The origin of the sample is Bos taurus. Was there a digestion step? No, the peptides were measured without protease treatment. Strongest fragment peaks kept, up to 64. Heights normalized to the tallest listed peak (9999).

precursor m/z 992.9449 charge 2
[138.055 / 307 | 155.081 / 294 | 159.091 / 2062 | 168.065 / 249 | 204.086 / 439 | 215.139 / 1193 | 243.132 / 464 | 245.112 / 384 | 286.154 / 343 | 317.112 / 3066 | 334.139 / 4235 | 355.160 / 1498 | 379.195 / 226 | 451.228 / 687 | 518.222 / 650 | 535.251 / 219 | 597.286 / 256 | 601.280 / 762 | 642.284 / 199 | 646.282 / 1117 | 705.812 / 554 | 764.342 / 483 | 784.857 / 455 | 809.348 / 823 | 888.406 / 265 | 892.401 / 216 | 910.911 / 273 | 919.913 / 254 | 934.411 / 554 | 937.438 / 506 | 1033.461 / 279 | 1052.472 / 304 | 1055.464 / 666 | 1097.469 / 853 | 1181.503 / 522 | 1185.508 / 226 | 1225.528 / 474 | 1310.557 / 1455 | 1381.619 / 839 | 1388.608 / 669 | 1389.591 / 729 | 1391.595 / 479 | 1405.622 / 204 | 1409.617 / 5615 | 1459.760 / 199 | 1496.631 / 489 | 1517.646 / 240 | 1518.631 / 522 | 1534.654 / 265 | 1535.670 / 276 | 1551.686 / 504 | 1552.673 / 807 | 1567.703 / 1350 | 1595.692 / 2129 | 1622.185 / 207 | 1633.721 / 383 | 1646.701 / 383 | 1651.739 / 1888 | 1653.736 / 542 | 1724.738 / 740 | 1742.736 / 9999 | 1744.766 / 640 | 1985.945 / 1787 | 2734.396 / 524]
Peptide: ELPGAEYQYKEDEVWE
Chance of being right: 99%
Modifications: none | Monoisotopic mass: 1983.8738 Da | Precursor error: +0.7 ppm | Share of listed intensity explained: 51% | Backbone bonds with an ion: 8 of 15 | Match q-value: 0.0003 | Source protein: Bone morphogenetic protein 3 (BMP3, P22444) | Taxon: Bos taurus | Neutral mass: 1983.875 Da | Order taken from the database: E1-L2, P3-A5, K10-E13, W15-E16
Assigned peaks:
[138.055 / 307 "?" | 155.081 / 294 "internal-PG" | 159.091 / 2062 "imm(W)" | 168.065 / 249 "?" | 204.086 / 439 "?" | 215.139 / 1193 "a2" | 243.132 / 464 "b2" | 245.112 / 384 "?" | 286.154 / 343 "internal-VW" | 317.112 / 3066 "?" | 334.139 / 4235 "y2" | 355.160 / 1498 "internal-PGAE" | 379.195 / 226 "b4-H2O" | 451.228 / 687 "?" | 518.222 / 650 "internal-PGAEY" | 535.251 / 219 "?" | 597.286 / 256 "b6" | 601.280 / 762 "?" | 642.284 / 199 "?" | 646.282 / 1117 "internal-PGAEYQ" | 705.812 / 554 "?" | 764.342 / 483 "?" | 784.857 / 455 "?" | 809.348 / 823 "?" | 888.406 / 265 "b8" | 892.401 / 216 "?" | 910.911 / 273 "b15-NH3 2+" | 919.913 / 254 "y15-NH3 2+" | 934.411 / 554 "y7" | 937.438 / 506 "?" | 1033.461 / 279 "b9-H2O" | 1052.472 / 304 "?" | 1055.464 / 666 "?" | 1097.469 / 853 "y8" | 1181.503 / 522 "?" | 1185.508 / 226 "?" | 1225.528 / 474 "y9" | 1310.557 / 1455 "?" | 1381.619 / 839 "?" | 1388.608 / 669 "y10" | 1389.591 / 729 "?" | 1391.595 / 479 "?" | 1405.622 / 204 "b12-H2O" | 1409.617 / 5615 "?" | 1459.760 / 199 "?" | 1496.631 / 489 "?" | 1517.646 / 240 "y11" | 1518.631 / 522 "?" | 1534.654 / 265 "b13-H2O" | 1535.670 / 276 "b13-H2O isotope" | 1551.686 / 504 "?" | 1552.673 / 807 "b13" | 1567.703 / 1350 "?" | 1595.692 / 2129 "?" | 1622.185 / 207 "?" | 1633.721 / 383 "b14-H2O" | 1646.701 / 383 "?" | 1651.739 / 1888 "b14" | 1653.736 / 542 "?" | 1724.738 / 740 "y14-H2O" | 1742.736 / 9999 "y14" | 1744.766 / 640 "?" | 1985.945 / 1787 "?" | 2734.396 / 524 "?"]